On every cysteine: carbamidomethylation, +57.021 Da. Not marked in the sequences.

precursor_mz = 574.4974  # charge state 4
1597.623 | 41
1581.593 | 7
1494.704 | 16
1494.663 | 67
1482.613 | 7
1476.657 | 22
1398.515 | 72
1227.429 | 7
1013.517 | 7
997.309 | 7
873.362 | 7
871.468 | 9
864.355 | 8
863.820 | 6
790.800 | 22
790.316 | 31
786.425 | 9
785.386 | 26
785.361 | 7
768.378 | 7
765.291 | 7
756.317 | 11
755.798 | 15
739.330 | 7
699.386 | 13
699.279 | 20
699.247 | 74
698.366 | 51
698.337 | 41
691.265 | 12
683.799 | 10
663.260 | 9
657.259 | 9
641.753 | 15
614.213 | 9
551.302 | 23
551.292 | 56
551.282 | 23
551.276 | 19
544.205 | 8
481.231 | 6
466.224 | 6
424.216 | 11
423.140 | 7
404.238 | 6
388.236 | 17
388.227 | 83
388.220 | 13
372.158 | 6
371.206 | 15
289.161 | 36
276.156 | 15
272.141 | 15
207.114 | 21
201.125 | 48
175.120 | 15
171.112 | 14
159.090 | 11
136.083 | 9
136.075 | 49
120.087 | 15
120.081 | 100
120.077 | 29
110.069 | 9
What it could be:
#1 AVISPDGECSIDDLSFYVNR and a calcium ion in place of two protons (+37.947 Da), position not fixed by the fragments [low]
Fragment matches:
1597.623 | 41 b15
1581.593 | 7 ?
1494.704 | 16 ?
1494.663 | 67 ?
1482.613 | 7 ?
1476.657 | 22 ?
1398.515 | 72 ?
1227.429 | 7 ?
1013.517 | 7 y8
997.309 | 7 ?
873.362 | 7 ?
871.468 | 9 ?
864.355 | 8 ?
863.820 | 6 ?
790.800 | 22 ?
790.316 | 31 ?
786.425 | 9 ?
785.386 | 26 y6
785.361 | 7 ?
768.378 | 7 y6-NH3
765.291 | 7 ?
756.317 | 11 ?
755.798 | 15 ?
739.330 | 7 ?
699.386 | 13 ?
699.279 | 20 ?
699.247 | 74 ?
698.366 | 51 y5
698.337 | 41 ?
691.265 | 12 ?
683.799 | 10 y11 2+
663.260 | 9 ?
657.259 | 9 ?
641.753 | 15 ?
614.213 | 9 ?
551.302 | 23 ?
551.292 | 56 y4
551.282 | 23 ?
551.276 | 19 ?
544.205 | 8 ?
481.231 | 6 ?
466.224 | 6 ?
424.216 | 11 ?
423.140 | 7 ?
404.238 | 6 ?
388.236 | 17 ?
388.227 | 83 y3
388.220 | 13 ?
372.158 | 6 ?
371.206 | 15 y3-NH3
289.161 | 36 y2
276.156 | 15 y4 2+
272.141 | 15 ?
207.114 | 21 ?
201.125 | 48 ?
175.120 | 15 y1
171.112 | 14 b2
159.090 | 11 ?
136.083 | 9 ?
136.075 | 49 Imm-Y
120.087 | 15 ?
120.081 | 100 Imm-F
120.077 | 29 ?
110.069 | 9 ?

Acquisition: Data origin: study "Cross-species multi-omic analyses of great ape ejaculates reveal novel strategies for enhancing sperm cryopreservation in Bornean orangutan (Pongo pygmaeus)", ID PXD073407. Species in the dataset: Pan troglodytes and Pongo pygmaeus. Protease: trypsin. Instrument = Orbitrap Fusion.